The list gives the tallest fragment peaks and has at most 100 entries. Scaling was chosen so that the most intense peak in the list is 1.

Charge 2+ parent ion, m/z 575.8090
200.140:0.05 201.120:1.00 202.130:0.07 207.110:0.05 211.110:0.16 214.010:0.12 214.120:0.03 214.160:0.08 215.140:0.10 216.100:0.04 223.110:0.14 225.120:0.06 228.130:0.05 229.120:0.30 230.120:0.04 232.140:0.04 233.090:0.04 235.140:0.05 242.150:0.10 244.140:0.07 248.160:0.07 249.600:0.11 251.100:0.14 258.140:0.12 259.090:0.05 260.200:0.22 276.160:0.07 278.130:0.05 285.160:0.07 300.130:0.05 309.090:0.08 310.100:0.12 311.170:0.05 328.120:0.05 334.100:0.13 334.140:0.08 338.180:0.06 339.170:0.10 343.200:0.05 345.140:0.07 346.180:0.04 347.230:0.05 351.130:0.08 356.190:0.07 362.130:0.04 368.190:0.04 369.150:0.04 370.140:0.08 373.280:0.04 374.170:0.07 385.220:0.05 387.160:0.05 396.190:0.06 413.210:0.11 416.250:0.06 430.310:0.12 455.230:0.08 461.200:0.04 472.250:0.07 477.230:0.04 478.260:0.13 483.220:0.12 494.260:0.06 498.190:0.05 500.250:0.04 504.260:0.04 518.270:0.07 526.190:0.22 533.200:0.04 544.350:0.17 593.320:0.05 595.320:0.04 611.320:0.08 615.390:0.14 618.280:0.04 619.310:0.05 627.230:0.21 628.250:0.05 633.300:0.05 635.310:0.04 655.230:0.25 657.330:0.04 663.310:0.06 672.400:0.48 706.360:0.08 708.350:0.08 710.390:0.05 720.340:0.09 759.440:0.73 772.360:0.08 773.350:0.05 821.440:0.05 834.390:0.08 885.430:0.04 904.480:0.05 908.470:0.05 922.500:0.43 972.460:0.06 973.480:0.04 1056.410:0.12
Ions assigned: [(260.200, "y2"), (373.280, "y3"), (430.310, "y4"), (544.350, "y5"), (615.390, "y6"), (672.400, "y7"), (759.440, "y8"), (922.500, "y9"), (229.120, "b2"), (904.480, "y9-H2O"), (211.110, "b2-H2O"), (374.170, "b3-H2O"), (461.200, "b4-H2O"), (201.120, "a2"), (216.100, "int(SGA)"), (285.160, "int(NGI)"), (300.130, "int(GANG)")]
Sequences that fit: {"EVYSGANGILK": 0.99}
Molecular formula: C51H83N13O17
Share of listed intensity explained: 41%
Bond coverage: 8 of 10
From protein: 3-hydroxyisobutyrate dehydrogenase, mitochondrial (Hibadh, P29266)
Residues: 110-120
Organism: Rattus norvegicus

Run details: The sample was sourced from Rattus norvegicus. The study compares the hepatotoxicity of 3-n-butylphthalide and its major metabolites in primary human and rat hepatocytes, and maps covalent protein adducts formed by the reactive metabolite 3-OH-NBP. It also tests whether glutathione or N-acetylcysteine reduces these adducts. The single deposited run appears to be a control sample from rat hepatocytes. Digestion was done with trypsin. Analysis was carried out on Q Exactive HF-X.